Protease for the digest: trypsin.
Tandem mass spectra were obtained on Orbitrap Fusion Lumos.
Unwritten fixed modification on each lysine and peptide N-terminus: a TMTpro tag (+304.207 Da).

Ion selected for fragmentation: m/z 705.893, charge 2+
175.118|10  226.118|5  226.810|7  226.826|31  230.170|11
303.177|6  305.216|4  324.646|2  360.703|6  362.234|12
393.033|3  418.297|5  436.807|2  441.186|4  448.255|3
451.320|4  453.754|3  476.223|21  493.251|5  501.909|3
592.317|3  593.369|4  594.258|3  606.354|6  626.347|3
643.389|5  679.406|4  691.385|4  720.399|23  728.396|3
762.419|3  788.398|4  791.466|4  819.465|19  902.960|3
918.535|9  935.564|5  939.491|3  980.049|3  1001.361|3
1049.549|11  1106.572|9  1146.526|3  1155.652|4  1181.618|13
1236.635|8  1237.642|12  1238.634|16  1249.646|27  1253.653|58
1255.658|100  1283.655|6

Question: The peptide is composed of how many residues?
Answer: Peptide length = 9 residues.

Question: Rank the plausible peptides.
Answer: GPFNVVW[+3.9949]QR, probability 90%

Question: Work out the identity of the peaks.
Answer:
175.118 → y1
303.177 → y2
493.251 → y3
592.317 → y4
691.385 → y5
1049.549 → y8
362.234 → b1
606.354 → b3
720.399 → b4
819.465 → b5
918.535 → b6
476.223 → y3-17
788.398 → y6-17
791.466 → a5
305.216 → whole tag